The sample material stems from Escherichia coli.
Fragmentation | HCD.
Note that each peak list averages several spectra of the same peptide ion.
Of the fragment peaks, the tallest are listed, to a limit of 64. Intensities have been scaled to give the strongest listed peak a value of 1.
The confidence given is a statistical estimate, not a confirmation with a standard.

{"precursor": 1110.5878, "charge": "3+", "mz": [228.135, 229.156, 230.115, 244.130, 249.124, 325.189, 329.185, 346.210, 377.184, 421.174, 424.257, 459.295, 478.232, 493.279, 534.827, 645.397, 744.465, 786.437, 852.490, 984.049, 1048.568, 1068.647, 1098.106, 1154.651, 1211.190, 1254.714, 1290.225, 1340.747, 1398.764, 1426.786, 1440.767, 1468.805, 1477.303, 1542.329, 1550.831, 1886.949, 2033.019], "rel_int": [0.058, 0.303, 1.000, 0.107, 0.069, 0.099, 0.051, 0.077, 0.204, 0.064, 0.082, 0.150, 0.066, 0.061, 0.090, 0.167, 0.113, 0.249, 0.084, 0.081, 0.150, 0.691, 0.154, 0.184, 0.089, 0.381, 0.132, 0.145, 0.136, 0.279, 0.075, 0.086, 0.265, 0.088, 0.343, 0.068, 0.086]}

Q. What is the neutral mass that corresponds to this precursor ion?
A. That works out to 3328.742 Da: (m/z − 1.00728) × 3.

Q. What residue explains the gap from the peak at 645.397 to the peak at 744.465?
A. The step is 99.068; valine (V) has residue mass 99.068 and matches it.

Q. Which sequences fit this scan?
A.
* TQFTGDTASLLVENGRGNTLWPQVVSVLQAK (secure, 99%)

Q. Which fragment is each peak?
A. {"int QV": 228.14, "b2": 230.12, "int FT": 249.12, "int PQV": 325.19, "y3-17": 329.19, "y3": 346.21, "b3": 377.18, "int FTGD": 421.17, "int PQVV": 424.26, "y4": 459.30, "b4": 478.23, "y10(2+)": 534.83, "y6": 645.40, "y7": 744.47, "y18(2+)": 984.05, "y19(2+)": 1048.57, "y10": 1068.65, "y20(2+)": 1098.11, "y21(2+)": 1154.65, "y22(2+)": 1211.19, "y24(2+)": 1290.23, "y25(2+)": 1340.75, "y27(2+)": 1426.79, "y28(2+)": 1477.30, "y29-17(2+)": 1542.33, "y29(2+)": 1550.83}